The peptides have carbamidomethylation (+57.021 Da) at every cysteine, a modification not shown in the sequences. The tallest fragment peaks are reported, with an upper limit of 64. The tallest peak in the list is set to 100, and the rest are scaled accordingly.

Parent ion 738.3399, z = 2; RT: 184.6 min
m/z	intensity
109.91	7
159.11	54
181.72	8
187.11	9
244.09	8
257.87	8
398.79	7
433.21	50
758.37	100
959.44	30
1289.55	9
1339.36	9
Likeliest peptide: SVENSSNPEVGNSR
How sure: strong
Formula: C57H94N20O26
Calculated monoisotopic mass: 1474.6648 Da
Bond coverage: 4 of 13
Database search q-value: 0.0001
Protein: Coatomer subunit alpha (TRIADDRAFT_24616, B3RTT6)
Residues: 401-414
Ions assigned:
433.21  y4
758.37  y7
959.44  y9
1289.55  y12
187.11  b2
159.11  a2
244.09  EN internal

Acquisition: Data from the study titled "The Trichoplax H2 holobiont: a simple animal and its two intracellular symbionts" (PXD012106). Species: Trichoplax sp. H2. Proteolysis was carried out with trypsin. Acquired on Q Exactive with HCD.